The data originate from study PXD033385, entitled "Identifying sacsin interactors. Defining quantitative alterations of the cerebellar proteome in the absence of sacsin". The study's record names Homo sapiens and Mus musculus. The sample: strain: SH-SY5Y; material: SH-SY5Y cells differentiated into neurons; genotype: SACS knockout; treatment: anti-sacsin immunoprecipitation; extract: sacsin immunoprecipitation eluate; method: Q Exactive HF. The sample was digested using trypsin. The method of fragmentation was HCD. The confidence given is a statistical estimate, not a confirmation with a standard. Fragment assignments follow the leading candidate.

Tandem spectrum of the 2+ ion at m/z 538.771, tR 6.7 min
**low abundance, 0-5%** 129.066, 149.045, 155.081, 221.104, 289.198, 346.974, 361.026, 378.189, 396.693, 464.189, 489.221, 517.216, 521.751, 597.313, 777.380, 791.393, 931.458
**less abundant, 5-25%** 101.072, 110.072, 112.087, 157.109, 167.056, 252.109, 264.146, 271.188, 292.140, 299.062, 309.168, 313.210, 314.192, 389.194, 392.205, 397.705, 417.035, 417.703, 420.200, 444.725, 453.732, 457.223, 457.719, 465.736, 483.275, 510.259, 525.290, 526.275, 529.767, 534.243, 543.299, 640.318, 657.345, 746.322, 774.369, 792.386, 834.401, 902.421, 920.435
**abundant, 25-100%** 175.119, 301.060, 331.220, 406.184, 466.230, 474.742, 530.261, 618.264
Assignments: 175.119 y1; 331.220 y2; 543.299 y4; 657.345 y5; 397.705 y6^2+; 474.742 y8^2+; 510.259 y9^2+; 129.066 b2; 420.200 b5; 534.243 b6; 746.322 b8; 902.421 b9; 157.109 y1-18; 313.210 y2-18; 314.192 y2-17; 525.290 y4-18; 526.275 y4-17; 640.318 y5-17; 777.380 y6-17; 389.194 y6-17^2+; 834.401 y7-17; 417.703 y7-17^2+; 931.458 y8-17; 465.736 y8-18^2+; 466.230 y8-17^2+; 517.216 b6-17; 101.072 a2; 392.205 a5; 529.767 p-18^2+; 530.261 p-17^2+; 155.081 int(PG); 252.109 int(HN); 292.140 int(PGH); 406.184 int(PGHN); 464.189 int(HNPD); 618.264 int(PGHNPD); 110.072 immonium H; 112.087 immonium R-17
Shortlist:
- GAPGHNPDRR (prob. 99%)
Modifications: none; Molecular formula: C43H69N19O14; Theoretical neutral mass: 1075.5271 Da; Matched intensity: 79%; Bonds covered: 7 of 9; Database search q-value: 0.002; Measured neutral mass: 1075.527 Da; Order taken from the database: P3-G4, P7-D8